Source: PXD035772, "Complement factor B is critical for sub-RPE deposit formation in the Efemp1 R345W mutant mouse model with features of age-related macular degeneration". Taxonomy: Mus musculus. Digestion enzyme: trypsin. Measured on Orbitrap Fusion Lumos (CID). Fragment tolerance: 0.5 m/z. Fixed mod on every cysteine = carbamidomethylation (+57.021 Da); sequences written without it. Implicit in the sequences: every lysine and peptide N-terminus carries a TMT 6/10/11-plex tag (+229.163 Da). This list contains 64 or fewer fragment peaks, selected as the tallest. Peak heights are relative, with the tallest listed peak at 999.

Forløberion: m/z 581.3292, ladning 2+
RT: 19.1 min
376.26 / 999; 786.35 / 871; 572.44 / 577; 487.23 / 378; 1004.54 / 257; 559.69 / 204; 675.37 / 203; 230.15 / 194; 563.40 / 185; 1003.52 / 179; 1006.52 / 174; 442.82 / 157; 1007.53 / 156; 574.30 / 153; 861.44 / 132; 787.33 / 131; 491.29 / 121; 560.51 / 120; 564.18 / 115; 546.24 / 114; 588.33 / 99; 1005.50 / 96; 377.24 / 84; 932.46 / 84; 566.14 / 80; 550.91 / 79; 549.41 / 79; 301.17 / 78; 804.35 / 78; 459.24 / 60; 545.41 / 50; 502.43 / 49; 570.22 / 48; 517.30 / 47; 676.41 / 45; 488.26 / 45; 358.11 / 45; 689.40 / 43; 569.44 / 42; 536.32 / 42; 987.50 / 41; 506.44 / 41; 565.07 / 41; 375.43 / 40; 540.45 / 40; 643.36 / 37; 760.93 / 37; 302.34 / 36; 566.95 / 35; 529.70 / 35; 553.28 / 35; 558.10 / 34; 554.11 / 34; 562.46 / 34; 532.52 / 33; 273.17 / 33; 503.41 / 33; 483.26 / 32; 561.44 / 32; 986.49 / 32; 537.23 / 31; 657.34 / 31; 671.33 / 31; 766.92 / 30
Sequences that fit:
1. AGESPDK 99%
PTMs: only the fixed ones | Calculated monoisotopic mass: 1160.6443 Da | Error: -0.4 ppm | Explained intensity: 56% | Bond coverage: 6 of 6 | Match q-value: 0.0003 | From protein: Angiopoietin-related protein 2 (Angptl2, Q9R045) | Residues: 47-53 | Organism: Mus musculus | Residues whose order the peaks leave open: none
Assignments:
376.26: y1
491.29: y2
588.33: y3
675.37: y4
804.35: y5
861.44: y6
301.17: b1
487.23: b3
574.30: b4
671.33: b5
786.35: b6
657.34: y4-18
273.17: a1
459.24: a3
643.36: a5
572.44: precursor-18(2+)
377.24: y1 13C
488.26: b3 13C
676.41: y4 13C
787.33: b6 13C